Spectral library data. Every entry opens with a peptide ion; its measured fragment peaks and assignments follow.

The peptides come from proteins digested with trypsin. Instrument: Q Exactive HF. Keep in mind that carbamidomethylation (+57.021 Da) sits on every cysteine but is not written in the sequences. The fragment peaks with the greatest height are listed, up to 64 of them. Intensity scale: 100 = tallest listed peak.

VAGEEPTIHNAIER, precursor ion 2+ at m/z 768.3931
1179.594 [13],
1050.568 [100] = y9,
1033.543 [8] = y9-NH3,
953.503 [10] = y8,
852.470 [12] = y7,
739.384 [44] = y6,
719.363 [13],
704.405 [75],
602.325 [11] = y5,
525.789 [26] = y9^2+,
486.224 [9] = b5,
387.148 [22] = internal-AGEE,
378.497 [6],
357.178 [20] = b4,
344.179 [7],
342.744 [7],
329.182 [10] = a4,
316.113 [10] = internal-GEE,
315.164 [7],
259.091 [12] = internal-EE,
258.108 [12] = internal-AGE,
241.082 [6] = internal-EE-H2O,
228.134 [22] = b3,
187.071 [26] = internal-GE,
181.097 [5],
175.118 [27] = y1,
171.112 [25] = b2
Confidence: 0.99

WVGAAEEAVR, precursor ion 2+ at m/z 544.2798
901.475 [21] = y9,
802.404 [100] = y8,
745.384 [7] = y7,
674.347 [10] = y6,
603.307 [7] = y5,
474.266 [9] = y4,
472.279 [6],
345.221 [6] = y3,
297.128 [7],
260.196 [7],
258.160 [51] = a2,
241.133 [47],
241.109 [6],
235.106 [8],
215.139 [5],
213.138 [7],
213.086 [8],
201.123 [6],
200.139 [9],
187.086 [10],
186.127 [7],
184.113 [5],
183.113 [11],
182.128 [5],
175.118 [23] = y1,
173.128 [12],
170.060 [19],
159.091 [35] = imm. W
Confidence: 0.99